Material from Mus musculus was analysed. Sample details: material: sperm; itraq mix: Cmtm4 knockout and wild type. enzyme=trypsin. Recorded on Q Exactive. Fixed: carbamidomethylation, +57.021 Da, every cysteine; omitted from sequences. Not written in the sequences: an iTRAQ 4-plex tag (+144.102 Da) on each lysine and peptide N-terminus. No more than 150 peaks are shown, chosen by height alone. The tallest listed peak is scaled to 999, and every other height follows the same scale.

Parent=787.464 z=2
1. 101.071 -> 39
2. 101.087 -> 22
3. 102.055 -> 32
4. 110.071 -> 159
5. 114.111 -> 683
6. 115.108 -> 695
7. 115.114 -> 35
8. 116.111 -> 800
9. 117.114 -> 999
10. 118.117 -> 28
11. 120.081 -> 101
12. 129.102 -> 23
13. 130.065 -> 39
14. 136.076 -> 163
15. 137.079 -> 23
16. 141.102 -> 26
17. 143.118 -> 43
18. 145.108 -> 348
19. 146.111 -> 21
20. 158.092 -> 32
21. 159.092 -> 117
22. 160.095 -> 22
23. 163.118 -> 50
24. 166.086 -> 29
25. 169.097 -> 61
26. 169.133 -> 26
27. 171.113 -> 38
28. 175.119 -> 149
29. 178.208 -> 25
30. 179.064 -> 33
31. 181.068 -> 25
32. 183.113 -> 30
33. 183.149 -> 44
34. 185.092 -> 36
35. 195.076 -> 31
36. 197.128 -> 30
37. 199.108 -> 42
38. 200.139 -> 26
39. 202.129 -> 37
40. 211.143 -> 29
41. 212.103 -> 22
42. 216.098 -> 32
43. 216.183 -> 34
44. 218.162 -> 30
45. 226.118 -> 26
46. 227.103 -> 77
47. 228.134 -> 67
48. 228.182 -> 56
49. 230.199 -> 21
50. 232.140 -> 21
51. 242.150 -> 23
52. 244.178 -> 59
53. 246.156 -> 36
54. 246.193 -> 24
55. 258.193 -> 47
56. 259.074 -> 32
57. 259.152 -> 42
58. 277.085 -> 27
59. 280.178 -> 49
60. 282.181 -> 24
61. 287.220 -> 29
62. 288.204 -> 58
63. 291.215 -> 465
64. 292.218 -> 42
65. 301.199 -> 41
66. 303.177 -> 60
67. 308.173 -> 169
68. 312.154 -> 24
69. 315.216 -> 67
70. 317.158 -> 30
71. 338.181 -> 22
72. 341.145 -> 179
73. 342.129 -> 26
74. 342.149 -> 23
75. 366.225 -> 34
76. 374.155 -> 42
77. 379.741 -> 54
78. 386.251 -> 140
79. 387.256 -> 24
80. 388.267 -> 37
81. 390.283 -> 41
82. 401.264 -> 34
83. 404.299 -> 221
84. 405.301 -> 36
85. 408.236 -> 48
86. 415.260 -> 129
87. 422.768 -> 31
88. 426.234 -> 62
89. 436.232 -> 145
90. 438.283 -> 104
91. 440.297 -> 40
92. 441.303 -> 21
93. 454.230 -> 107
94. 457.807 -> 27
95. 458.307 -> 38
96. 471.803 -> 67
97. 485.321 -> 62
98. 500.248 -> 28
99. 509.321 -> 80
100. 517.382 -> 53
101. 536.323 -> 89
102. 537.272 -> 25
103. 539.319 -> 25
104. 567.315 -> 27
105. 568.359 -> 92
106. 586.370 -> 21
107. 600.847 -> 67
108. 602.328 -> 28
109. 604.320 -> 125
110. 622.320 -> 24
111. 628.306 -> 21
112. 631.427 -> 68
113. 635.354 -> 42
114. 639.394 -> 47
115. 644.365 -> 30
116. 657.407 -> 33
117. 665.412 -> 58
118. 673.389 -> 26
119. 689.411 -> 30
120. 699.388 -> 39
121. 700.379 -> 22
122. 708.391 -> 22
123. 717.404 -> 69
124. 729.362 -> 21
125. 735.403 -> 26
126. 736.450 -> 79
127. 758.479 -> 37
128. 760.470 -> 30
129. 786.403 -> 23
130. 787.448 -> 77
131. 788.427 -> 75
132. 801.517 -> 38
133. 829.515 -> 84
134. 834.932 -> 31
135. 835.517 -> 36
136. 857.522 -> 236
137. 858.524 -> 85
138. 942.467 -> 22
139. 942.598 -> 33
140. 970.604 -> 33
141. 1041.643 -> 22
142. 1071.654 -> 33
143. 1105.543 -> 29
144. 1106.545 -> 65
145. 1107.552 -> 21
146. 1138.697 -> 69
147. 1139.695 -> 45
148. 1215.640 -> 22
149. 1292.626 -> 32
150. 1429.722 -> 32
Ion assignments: y1 +K at 291.215 | y2 +L at 404.299 | y3 +I at 517.382 | y4 +N at 631.427 | y5 +E at 760.470 | y6 +P at 857.522 | y7 +L at 970.604 | y8 +A at 1041.643 | y9 +P at 1138.697 | b1 +Y at 308.173 | b2 +Q at 436.232 | b4 +PA at 604.320 | b5 +L at 717.404 | b5-H2O at 699.388 | b5-NH3 at 700.379 | a1 at 280.178 | a2 at 408.236 | a5 at 689.411 | int PAL at 282.181 | int PEN at 341.145 | int LPEN at 454.230 | int PENIL at 567.315 | int PALPEN at 622.320 | immonium Q at 101.071 | immonium E at 102.055 | immonium Y at 136.076 | intact tag at 145.108 | reporter at 114.111 | reporter at 115.108 | reporter at 115.114 | reporter at 116.111 | reporter at 117.114 | reporter M+1 at 118.117 | immonium Y M+1 at 137.079 | intact tag M+1 at 146.111 | y1 M+1 at 292.218 | int PEN M+1 at 342.149 | y2 M+1 at 405.301 | y6 M+1 at 858.524 | y9 M+1 at 1139.695
Peptide matches:
1) YQPALPENILK [almost certain]
Modified residues: only the fixed ones
Calculated mass: 1572.9119 Da
Bond coverage: 10 of 10
Protein: Glycoprotein-N-acetylgalactosamine 3-beta-galactosyltransferase 1 (C1galt1, Q9JJ06)
Protein positions: 335-345
Neutral mass: 1572.913 Da